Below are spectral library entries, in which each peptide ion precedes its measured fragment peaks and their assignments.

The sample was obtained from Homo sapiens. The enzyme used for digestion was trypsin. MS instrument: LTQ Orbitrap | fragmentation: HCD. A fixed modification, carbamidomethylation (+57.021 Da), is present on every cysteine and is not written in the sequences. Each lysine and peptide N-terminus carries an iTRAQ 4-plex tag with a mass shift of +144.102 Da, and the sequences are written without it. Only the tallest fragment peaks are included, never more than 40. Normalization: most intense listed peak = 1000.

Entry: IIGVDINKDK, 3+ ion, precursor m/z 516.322
(101.087, 144)
(110.071, 47)
(120.081, 65)
(145.108, 300) = intact tag
(145.114, 55)
(167.093, 49)
(175.119, 75)
(230.199, 59) = a1
(246.194, 61)
(258.194, 82) = b1
(274.188, 50) = y1-17
(288.202, 66)
(291.215, 1000) = y1
(301.198, 47)
(348.236, 146)
(388.232, 91) = y2-18
(388.267, 214)
(396.744, 104) = y4^2
(402.246, 116)
(406.242, 104) = y2
(419.273, 108)
(428.299, 52) = b3
(438.282, 56)
(453.287, 892) = y5^2
(475.266, 46)
(502.276, 76) = internal NKD
(510.800, 91) = y6^2
(560.334, 59) = y7^2
(588.845, 226) = y8^2
(615.357, 147) = internal DINK
(628.877, 118) = b9^2
(642.395, 232) = b5
(645.387, 433) = y9^2
(649.306, 52)
(650.307, 66)
(675.382, 117)
(701.930, 339)
(703.354, 46)
(761.463, 51)
(774.450, 92)
Est. probability: 0.99

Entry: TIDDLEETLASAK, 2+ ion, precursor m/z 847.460
(101.088, 65)
(120.081, 58)
(145.108, 145) = intact tag
(145.114, 58)
(187.144, 27)
(195.076, 31)
(201.123, 31)
(202.132, 32)
(213.087, 30)
(218.163, 243) = a1
(228.148, 39)
(241.082, 28)
(246.159, 158) = b1
(246.194, 66)
(274.189, 33) = y1-17
(291.216, 713) = y1
(331.247, 27) = a2
(359.242, 84) = b2
(362.253, 542) = y2
(376.271, 43)
(379.209, 30)
(388.267, 32)
(431.275, 64) = y3-18
(449.286, 960) = y3
(456.260, 35) = b3-18
(474.269, 1000) = b3
(502.311, 67) = y4-18
(520.322, 559) = y4
(571.286, 40) = b4-18
(589.296, 969) = b4
(628.342, 32)
(633.406, 253) = y5
(674.384, 30) = a5
(702.380, 209) = b5
(734.454, 226) = y6
(831.422, 131) = b6
(838.455, 27) = precursor-18^2
(863.499, 71) = y7
(992.535, 37) = y8
(1105.620, 35) = y9
Est. probability: 0.99

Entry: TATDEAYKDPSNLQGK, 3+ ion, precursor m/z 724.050
(101.088, 108)
(110.071, 67)
(120.080, 63)
(127.086, 67)
(143.081, 146)
(145.108, 160) = intact tag
(155.081, 68)
(167.092, 82)
(171.076, 102)
(175.119, 179)
(218.162, 110) = a1
(291.215, 330) = y1
(348.236, 424) = y2
(388.232, 134) = internal KD
(400.232, 131) = b3-18
(419.241, 114)
(451.272, 90)
(458.285, 117) = y3-18
(459.268, 348) = y3-17
(476.295, 142) = y3
(515.793, 80)
(533.269, 408) = b4
(548.286, 277)
(584.809, 83) = b8^2
(589.381, 133) = y4
(622.332, 85) = internal AYKD
(633.315, 121) = b9-18^2
(641.821, 86)
(642.321, 1000) = b9^2
(644.301, 71) = b5-18
(662.310, 141) = b5
(692.720, 64)
(703.422, 67) = y5
(716.398, 84)
(718.046, 88) = precursor-18^3
(718.383, 132) = precursor-18^3+i
(733.349, 104) = b6
(751.369, 128)
(819.941, 71)
(887.507, 321) = y7
Est. probability: 0.99